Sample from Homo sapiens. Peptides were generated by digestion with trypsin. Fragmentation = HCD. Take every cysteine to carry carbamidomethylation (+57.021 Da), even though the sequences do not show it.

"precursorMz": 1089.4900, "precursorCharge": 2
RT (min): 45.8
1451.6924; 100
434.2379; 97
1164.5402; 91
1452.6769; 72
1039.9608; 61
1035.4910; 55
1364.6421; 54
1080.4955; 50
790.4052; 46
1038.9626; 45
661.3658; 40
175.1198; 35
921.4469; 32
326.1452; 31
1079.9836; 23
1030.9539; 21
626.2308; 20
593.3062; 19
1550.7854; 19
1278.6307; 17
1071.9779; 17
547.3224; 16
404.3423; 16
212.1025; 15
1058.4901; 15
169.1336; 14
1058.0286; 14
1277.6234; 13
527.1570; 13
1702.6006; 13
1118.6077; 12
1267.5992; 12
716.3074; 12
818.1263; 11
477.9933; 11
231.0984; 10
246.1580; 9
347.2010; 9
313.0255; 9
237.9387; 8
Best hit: [+43.0058]-VPNNCVSSIENMENISTAR, very likely
Modified residues: carbamylation on the N-terminus
Elemental formula: C86H144N28O34S2
Calculated mass: 2176.9841 Da
Matched intensity: 60%
Source protein: RUN domain-containing protein 3A (RUNDC3A, Q59EK9)
Measured neutral mass: 2176.965 Da
Order not shown by the fragments: V1-V6
Fragment ions: y1 = 175.12, internal-PN = 212.10, y2 = 246.16, internal-PNN = 326.15, y3 = 347.20, y4 = 434.24, y5 = 547.32, y6 = 661.37, y7 = 790.41, y8 = 921.45, y9 = 1035.49, p-H2O^2+ = 1080.50, y10 = 1164.54, y11 = 1277.62, y11 isotope = 1278.63, y12 = 1364.64, y13 = 1451.69